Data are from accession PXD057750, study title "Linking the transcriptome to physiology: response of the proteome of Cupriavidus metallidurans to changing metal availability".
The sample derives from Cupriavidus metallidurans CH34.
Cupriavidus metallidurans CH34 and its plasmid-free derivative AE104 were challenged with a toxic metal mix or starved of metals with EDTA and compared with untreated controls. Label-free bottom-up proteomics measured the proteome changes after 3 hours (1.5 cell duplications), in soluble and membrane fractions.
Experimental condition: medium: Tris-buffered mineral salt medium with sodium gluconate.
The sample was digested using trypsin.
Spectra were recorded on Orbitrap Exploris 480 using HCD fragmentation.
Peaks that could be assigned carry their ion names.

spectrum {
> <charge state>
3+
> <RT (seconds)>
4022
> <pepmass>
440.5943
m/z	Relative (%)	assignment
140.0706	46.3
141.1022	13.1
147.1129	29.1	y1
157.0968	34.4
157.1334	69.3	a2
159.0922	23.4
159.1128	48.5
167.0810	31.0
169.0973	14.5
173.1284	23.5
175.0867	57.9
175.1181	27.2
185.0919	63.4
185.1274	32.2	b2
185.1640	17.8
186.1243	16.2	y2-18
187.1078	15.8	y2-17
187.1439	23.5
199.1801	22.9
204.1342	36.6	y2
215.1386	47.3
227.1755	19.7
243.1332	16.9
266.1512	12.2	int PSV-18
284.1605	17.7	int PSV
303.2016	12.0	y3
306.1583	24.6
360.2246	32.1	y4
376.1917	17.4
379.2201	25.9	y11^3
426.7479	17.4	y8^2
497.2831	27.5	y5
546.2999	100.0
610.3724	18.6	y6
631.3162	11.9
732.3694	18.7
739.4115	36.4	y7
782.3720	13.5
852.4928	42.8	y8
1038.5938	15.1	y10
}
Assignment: LAPSVIELHGVGK - confident, 99%
Formula: C60H102N16O17
Calculated mass: 1318.7609 Da
Precursor error: +0.1 ppm
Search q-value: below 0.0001
Source protein: ABC-type transporter, ATPase component (Rmet_3186, Q1LIG8)
Residues: 10-22
Protein's organism: Cupriavidus metallidurans
Stretches of unproven order: L1-A2, S4-V5